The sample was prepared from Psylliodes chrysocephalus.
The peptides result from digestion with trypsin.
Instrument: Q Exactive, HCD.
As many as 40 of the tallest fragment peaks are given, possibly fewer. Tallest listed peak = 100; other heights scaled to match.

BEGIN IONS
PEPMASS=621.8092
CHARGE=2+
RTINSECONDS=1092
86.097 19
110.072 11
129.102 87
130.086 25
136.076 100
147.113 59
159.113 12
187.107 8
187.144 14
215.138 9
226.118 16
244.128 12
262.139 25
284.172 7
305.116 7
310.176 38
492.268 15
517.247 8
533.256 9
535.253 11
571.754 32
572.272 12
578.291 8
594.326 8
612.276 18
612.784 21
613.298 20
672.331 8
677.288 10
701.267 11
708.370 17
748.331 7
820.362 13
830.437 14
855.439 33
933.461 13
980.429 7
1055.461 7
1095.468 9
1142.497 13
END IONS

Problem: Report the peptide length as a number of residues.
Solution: It has 11 residues.

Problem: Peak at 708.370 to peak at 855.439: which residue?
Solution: Spacing 147.069 -> phenylalanine (F), residue mass 147.068.

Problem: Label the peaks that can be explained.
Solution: 147.11 y1, 310.18 y2, 594.33 y5, 708.37 y6, 855.44 y7, 492.27 y8^2, 578.29 y10^2, 535.25 b5, 820.36 b8, 129.10 y1-18, 130.09 y1-17, 517.25 b5-18, 613.30 precursor-17^2, 244.13 internal DK, 86.10 Imm-L/I, 136.08 Imm-Y

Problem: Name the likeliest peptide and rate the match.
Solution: SGDKFNGNLYK
Match confidence: 0.99

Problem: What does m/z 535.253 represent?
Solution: m/z 535.253 represents b5, namely the first 5 residues (SGDKF), charge 1+.

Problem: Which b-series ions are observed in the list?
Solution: b5 and b8.

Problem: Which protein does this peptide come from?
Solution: Serpin domain-containing protein (PSYICH_LOCUS5996, A0A9P0CN97), residues 30 to 40.